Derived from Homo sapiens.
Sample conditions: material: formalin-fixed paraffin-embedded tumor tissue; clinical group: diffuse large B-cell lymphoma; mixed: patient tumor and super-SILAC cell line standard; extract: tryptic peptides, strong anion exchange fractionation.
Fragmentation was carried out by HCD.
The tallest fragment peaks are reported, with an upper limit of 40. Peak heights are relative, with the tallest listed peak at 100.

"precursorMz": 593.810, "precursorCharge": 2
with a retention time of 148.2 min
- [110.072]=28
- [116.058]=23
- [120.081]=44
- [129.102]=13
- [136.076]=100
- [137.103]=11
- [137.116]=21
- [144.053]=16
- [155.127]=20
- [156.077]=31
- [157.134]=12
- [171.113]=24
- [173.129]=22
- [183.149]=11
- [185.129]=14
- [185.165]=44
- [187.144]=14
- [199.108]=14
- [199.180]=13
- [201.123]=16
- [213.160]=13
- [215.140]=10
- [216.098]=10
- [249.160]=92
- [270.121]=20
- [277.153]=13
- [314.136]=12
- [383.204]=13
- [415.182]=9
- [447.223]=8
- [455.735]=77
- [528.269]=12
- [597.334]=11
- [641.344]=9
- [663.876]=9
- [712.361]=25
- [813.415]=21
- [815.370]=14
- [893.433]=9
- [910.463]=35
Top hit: YLPTDTLLNH (almost certain, 99%)
Chemical formula: C54H83N13O17
Matched intensity: 63%
Backbone bonds with an ion: 7 of 9
Protein: Activity-dependent neuroprotector homeobox protein (ADNP, Q9H2P0)
Taxon: Homo sapiens
Fragment matches:
156.08,y1+
270.12,y2+
383.20,y3+
597.33,y5+
712.36,y6+
813.42,y7+
910.46,y8+
455.74,y8++
277.15,b2+
893.43,y8-NH3+
447.22,y8-NH3++
249.16,a2+
171.11,internal-PT-CO
187.14,internal-TL-CO
199.11,internal-PT
215.14,internal-TL
314.14,internal-PTD
415.18,internal-PTDT
528.27,internal-PTDTL
110.07,imm H
136.08,imm Y